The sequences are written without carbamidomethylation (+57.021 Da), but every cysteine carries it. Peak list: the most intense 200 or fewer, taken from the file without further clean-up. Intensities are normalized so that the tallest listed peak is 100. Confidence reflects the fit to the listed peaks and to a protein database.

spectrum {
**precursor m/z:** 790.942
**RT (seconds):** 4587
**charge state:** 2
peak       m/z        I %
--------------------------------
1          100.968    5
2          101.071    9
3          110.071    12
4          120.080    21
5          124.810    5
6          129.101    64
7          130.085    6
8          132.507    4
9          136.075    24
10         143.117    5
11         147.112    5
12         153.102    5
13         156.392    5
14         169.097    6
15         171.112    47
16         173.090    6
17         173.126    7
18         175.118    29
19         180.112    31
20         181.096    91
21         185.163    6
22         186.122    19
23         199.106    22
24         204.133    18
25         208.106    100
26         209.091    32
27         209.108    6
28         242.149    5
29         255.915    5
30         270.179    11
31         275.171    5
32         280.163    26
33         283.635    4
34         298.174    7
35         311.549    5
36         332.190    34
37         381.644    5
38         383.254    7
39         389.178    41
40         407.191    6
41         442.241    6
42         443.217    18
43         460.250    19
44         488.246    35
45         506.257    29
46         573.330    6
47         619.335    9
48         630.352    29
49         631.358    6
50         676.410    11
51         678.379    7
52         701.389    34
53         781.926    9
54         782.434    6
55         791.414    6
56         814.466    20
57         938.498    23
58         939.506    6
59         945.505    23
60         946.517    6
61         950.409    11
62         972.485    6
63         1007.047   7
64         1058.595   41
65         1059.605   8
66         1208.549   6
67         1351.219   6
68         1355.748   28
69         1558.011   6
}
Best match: QPPTVIMLAGLQGAGK
Reliability: firm, 99%
Formula: C70H121N19O20S; Calculated monoisotopic mass: 1579.8756 Da; Intensity explained: 68%; Bonds covered: 12 of 15; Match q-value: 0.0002; Organism: Streptomyces coelicolor; Precursor neutral mass: 1579.869 Da; Residues the ladder does not order: Q1-P2, P3-V5
Interpreted peaks: 208.106 is b2-H2O; 181.096 is int PT-H2O; 129.101 is y1-H2O; 171.112 is int GL; 1058.595 is y11; 701.389 is y8; 332.190 is y4; 209.091 is b2-NH3; 506.257 is b5-NH3; 630.352 is y7; 1355.748 is y14; 280.163 is int PTV-H2O; 945.505 is y10; 199.106 is int PT; 814.466 is y9; 186.122 is y2-H2O; 460.250 is y5; 204.133 is y2; 443.217 is y5-NH3; 101.071 is a1; 619.335 is b6-NH3; 781.926 is precursor-H2O++; 1059.605 is y11 isotope; 298.174 is int PTV; 678.379 is y14++; 782.434 is precursor-H2O++ isotope; 631.358 is y7 isotope; 130.085 is y1-NH3; 573.330 is y6; 209.108 is b2-H2O isotope; 407.191 is b4-NH3; 275.171 is y3; 242.149 is int LQ; 147.112 is y1; 143.117 is int GL-CO

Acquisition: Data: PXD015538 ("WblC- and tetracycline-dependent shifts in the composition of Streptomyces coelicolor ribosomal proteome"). The sample derives from Streptomyces coelicolor A3(2). YEME cultures treated with 0.25 µg/ml tetracycline for 2 h; 70S ribosomes purified by sucrose gradient, urea denatured, reduced, alkylated, trypsin digested, C18 cleaned; nanoLC C18 100 min gradient, Q Exactive HCD, label-free quantification in MaxQuant. Experimental condition: strain: A3(2); material: 70S ribosome fraction; genotype: wild type; treatment: untreated. Proteolysis: trypsin. Which instrument and fragmentation? Q Exactive and HCD.